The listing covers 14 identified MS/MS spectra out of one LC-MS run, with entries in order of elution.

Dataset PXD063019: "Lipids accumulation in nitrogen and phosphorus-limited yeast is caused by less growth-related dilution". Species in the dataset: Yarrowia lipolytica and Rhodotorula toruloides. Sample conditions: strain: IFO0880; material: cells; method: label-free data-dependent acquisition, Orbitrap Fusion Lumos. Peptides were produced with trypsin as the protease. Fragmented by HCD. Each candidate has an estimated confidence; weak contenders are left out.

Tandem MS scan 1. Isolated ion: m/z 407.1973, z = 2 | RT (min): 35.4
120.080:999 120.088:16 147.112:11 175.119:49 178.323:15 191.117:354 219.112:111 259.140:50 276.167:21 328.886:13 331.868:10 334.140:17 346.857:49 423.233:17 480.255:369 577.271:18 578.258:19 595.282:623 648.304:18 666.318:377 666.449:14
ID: FADGFTR [secure, 99%]
Assignments: imm(F) (120.080), y5 (595.282), y6 (666.318), y4 (480.255), a2 (191.117), b2 (219.112), y2-NH3 (259.140), y1 (175.119), y2 (276.167), y5-NH3 (578.258), y6-H2O (648.304), y5-H2O (577.271), b3 (334.140), y3 (423.233)

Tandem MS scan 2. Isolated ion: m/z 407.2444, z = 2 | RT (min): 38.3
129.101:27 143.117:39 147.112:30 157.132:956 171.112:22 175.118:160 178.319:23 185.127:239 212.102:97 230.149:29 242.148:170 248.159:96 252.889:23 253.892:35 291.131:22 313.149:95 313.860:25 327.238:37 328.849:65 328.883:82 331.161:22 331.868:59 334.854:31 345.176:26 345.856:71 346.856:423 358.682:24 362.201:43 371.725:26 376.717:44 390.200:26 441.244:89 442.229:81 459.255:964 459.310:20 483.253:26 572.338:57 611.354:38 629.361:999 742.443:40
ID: ALGLPNTK [secure, 99%]
Assignments: y6 (629.361), y4 (459.255), a2 (157.132), b2 (185.127), b3 (242.148), int. PN (212.102), y2 (248.159), int. PNT (313.149), y4-H2O (441.244), y4-NH3 (442.229), y5 (572.338), y3 (362.201), y7 (742.443), int. LG-CO (143.117), y6-H2O (611.354), y1 (147.112), y2-H2O (230.149), y1-H2O (129.101), y7 2+ (371.725), y3-NH3 (345.176), int. LG (171.112)

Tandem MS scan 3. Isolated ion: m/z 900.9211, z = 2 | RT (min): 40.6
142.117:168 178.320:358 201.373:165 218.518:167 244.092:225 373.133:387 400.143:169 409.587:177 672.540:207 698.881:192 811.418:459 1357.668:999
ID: DQEAPNSFTPVNQPEK [probable, 90%]
Assignments: y12 (1357.668), y7 (811.418), b3 (373.133), b2 (244.092)

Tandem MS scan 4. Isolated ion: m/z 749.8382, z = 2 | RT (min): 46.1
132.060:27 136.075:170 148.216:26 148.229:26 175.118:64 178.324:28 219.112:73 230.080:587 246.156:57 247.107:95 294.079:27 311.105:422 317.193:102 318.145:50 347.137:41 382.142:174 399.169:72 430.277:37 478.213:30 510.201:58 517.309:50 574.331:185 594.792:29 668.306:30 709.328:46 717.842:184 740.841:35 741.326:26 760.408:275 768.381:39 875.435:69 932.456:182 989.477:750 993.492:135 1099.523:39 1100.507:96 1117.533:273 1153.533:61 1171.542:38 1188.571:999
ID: YM(+15.99)AQGGDWGSIAAR [secure, 99%]
Assignments: y12 (1188.571), y10 (989.477), b2 (311.105), y7 (760.408), y11 (1117.533), y6 (574.331), parent-CH4SO 2+ (717.842), y9 (932.456), b3 (382.142), imm(Y) (136.075), y3 (317.193), y11-NH3 (1100.507), b2-CH4SO (247.107), y8 (875.435), y1 (175.118), b4 (510.201), y2 (246.156), y5 (517.309), b3-CH4SO (318.145), int. M(+15.99)AQ (347.137), y11-H2O (1099.523), y12-NH3 (1171.542), y4 (430.277), parent-H2O 2+ (740.841), y13 2+ (668.306), y12 2+ (594.792), parent-NH3 2+ (741.326)

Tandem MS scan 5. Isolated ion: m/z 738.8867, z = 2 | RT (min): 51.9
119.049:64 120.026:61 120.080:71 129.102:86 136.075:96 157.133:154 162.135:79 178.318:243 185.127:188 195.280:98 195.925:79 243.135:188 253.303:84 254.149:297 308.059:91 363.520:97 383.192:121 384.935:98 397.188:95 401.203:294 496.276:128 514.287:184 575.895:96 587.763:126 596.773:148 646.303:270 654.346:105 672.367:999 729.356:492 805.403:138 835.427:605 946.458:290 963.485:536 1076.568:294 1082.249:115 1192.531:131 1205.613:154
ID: GTLEIQYPSGVQGK [probable, 90%]
Assignments: y7 (672.367), y8 (835.427), y9 (963.485), b3-H2O (254.149), b4 (401.203), y10 (1076.568), y9-NH3 (946.458), int. LE (243.135), b5 (514.287), y11 (1205.613), b7 (805.403), b5-H2O (496.276), b4-H2O (383.192), y7-H2O (654.346), imm(Y) (136.075), y1-H2O (129.102)

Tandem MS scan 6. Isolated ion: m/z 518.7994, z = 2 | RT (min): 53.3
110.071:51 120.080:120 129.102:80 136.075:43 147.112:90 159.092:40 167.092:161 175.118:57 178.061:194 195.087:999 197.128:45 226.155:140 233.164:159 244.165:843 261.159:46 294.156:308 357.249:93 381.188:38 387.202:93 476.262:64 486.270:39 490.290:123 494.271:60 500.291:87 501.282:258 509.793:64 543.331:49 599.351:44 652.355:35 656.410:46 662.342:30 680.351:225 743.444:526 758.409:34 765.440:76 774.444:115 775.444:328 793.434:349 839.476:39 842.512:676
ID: GHVSLWLPK [secure, 99%]
Assignments: b2 (195.087), y2 (244.165), y7 (842.512), y6 (743.444), b7 (793.434), b3 (294.156), b6 (680.351), a2 (167.092), y2-H2O (226.155), y8 2+ (490.290), y3 (357.249), int. SLW (387.202), y1 (147.112), y1-H2O (129.102), a7 (765.440), b5-H2O (476.262), parent-H2O 2+ (509.793), b5 (494.271), imm(H) (110.071), y4 (543.331), y5 (656.410), imm(W) (159.092), int. VSLW (486.270), b4 (381.188), a6 (652.355), b6-H2O (662.342)

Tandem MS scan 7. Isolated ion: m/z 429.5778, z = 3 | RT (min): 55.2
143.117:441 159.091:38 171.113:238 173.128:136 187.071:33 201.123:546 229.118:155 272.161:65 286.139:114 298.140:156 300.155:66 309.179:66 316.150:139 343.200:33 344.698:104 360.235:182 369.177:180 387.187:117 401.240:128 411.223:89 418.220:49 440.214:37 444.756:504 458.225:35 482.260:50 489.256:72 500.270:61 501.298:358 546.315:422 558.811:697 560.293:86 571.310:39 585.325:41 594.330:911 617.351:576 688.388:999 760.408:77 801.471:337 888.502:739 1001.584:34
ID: VADISLAAWGRK [secure, 99%]
Assignments: y6 (688.388), y11 2+ (594.330), y8 (888.502), y10 2+ (558.811), y5 (617.351), int. IS (201.123), y8 2+ (444.756), a2 (143.117), y4 (546.315), y9 2+ (501.298), y7 (801.471), b2 (171.113), y3 (360.235), int. DIS-H2O (298.140), int. DI (229.118), int. DIS (316.150), int. IS-CO (173.128), y7 2+ (401.240), int. ADIS (387.187), b3 (286.139), y6 2+ (344.698), y5 2+ (309.179), int. ADI (300.155), int. SLA (272.161), y11-H2O 2+ (585.325), imm(W) (159.091), y9 (1001.584), int. AD (187.071), int. SLAA (343.200)

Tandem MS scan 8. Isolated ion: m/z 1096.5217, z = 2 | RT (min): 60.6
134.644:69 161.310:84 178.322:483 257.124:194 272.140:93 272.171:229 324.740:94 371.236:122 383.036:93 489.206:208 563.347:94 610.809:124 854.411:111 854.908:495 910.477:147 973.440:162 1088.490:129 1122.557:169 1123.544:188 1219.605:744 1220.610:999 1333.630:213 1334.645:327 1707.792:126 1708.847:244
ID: GQALDPNYNPPDGGVYYVPR [probable, 90%]
Assignments: y11 M+1 (1220.610), y11 (1219.605), y12 M+1 (1334.645), y2 (272.171), y12 (1333.630), int. PNYN (489.206), b3 (257.124), y10 (1122.557), b9 (973.440), y8 (910.477), y15 (1707.792), y3 (371.236), y15 2+ (854.411)

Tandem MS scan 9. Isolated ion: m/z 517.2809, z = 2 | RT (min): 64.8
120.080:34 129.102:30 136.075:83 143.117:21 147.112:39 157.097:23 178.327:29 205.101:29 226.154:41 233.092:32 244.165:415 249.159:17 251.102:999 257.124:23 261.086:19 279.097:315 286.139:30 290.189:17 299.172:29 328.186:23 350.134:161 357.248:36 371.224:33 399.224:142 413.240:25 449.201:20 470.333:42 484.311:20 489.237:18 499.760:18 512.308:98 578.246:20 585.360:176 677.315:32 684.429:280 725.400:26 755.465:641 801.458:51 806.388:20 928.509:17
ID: DYAVDLIPK [secure, 99%]
Assignments: a2 (251.102), y7 (755.465), y2 (244.165), b2 (279.097), y6 (684.429), y5 (585.360), b3 (350.134), int. AVDL (399.224), imm(Y) (136.075), y4 (470.333), y2-H2O (226.154), y1 (147.112), y3 (357.248), b6 (677.315), y1-H2O (129.102), int. AVD (286.139), int. VDL (328.186), b4 (449.201), b2-H2O (261.086)

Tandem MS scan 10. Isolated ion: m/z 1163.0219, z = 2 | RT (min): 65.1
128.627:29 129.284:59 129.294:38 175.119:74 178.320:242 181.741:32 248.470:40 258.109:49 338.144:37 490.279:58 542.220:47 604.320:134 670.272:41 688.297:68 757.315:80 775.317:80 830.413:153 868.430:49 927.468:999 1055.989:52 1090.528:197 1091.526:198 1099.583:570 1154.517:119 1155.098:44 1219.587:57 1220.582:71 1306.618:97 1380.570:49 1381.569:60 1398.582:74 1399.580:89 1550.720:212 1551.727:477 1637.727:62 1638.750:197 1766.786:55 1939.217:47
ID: GSASAGEQSPFSEYPPEGGPFAR [probable, 90%]
Assignments: y9 (927.468), y14 (1550.720), y10 M+1 (1091.526), y10 (1090.528), y8 (830.413), y6 (604.320), parent-NH3 2+ (1154.517), y12 (1306.618), b14 M+1 (1399.580), b9-H2O (757.315), b9 (775.317), y1 (175.119), b14 (1398.582), y11 M+1 (1220.582), b8 (688.297), y15 (1637.727), b14-NH3 (1381.569), y4 (490.279), y11 (1219.587), int. EQ (258.109), b14-H2O (1380.570), b7-H2O (542.220), b8-H2O (670.272)

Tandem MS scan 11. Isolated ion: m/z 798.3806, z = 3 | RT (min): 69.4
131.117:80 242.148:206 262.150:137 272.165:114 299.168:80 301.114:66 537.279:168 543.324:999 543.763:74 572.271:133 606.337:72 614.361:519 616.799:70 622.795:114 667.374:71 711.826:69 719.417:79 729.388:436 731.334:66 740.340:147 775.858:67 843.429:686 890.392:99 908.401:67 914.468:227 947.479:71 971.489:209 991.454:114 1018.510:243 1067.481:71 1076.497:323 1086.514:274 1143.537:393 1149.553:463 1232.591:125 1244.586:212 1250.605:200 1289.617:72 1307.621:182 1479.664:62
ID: LQGLGHLC(+125.05)AMTGDGANDAPALSR [secure, 99%]
Assignments: y5 (543.324), y8 (843.429), y6 (614.361), b10 (1149.553), y7 (729.388), y12 (1143.537), y21 2+ (1076.497), y11 (1086.514), b9 (1018.510), y9 (914.468), y13 (1244.586), y10 (971.489), b2 (242.148), b11 (1250.605), b12 (1307.621), b14 2+ (740.340), y2 (262.150), y12 2+ (572.271), b11-H2O (1232.591), y19 2+ (991.454), y13 2+ (622.795), y5 2+ (272.165), b17 2+ (890.392), b3 (299.168), b7 (719.417), y11 2+ (543.763), b12-H2O (1289.617), b6 (606.337), b8 (947.479), y21-H2O 2+ (1067.481), b11-H2O 2+ (616.799), b13 2+ (711.826), b15 2+ (775.858), int. AND (301.114), b14-H2O 2+ (731.334), b14 (1479.664)

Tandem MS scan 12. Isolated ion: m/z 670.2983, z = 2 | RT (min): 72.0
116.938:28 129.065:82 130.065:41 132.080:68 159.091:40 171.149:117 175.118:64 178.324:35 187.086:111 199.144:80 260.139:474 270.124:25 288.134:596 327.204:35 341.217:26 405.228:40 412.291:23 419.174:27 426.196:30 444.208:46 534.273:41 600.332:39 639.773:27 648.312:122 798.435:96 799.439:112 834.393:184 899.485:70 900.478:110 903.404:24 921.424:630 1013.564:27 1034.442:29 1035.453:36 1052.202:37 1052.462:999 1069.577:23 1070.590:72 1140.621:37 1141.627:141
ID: TWMSWNEMVR [secure, 99%]
Assignments: y8 (1052.462), y7 (921.424), b2 (288.134), a2 (260.139), y6 (834.393), y5 (648.312), y1 (175.118), y4 (534.273), y3 (405.228), imm(W) (159.091), b3 (419.174), b2-H2O (270.124)

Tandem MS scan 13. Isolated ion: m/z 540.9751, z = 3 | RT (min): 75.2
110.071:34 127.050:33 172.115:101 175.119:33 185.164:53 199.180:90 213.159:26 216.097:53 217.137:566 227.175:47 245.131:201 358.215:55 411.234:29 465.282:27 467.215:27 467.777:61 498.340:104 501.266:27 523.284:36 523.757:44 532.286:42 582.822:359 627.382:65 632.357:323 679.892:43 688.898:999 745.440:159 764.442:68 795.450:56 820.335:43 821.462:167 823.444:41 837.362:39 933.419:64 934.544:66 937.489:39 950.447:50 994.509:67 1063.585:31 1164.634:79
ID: MILVTELGHEPLLR [secure, 99%]
Assignments: y12 2+ (688.898), a2 (217.137), y10 2+ (582.822), y11 2+ (632.357), b2 (245.131), y7 (821.462), y13 2+ (745.440), y4 (498.340), int. IL-CO (199.180), y10 (1164.634), y6 (764.442), y8 (934.544), y5 (627.382), y8 2+ (467.777), b3 (358.215), int. LV-CO (185.164), int. IL (227.175), y12-H2O 2+ (679.892), imm(H) (110.071), y1 (175.119), y9 (1063.585), y7 2+ (411.234), int. LV (213.159)

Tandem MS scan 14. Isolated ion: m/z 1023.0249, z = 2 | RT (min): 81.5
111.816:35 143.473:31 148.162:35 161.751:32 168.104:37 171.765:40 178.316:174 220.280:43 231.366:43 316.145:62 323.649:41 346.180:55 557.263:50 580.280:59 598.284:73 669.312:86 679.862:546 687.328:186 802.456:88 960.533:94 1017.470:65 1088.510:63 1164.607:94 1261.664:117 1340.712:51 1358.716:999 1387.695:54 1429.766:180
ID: DSLATQAPPGFGTPVLFGNR [probable, 90%]
Assignments: y13 (1358.716), y13 2+ (679.862), b7 (687.328), y14 (1429.766), y12 (1261.664), y9 (960.533), y11 (1164.607), y7 (802.456), b7-H2O (669.312), b6-H2O (598.284), b3 (316.145), y3 (346.180), y13-H2O (1340.712)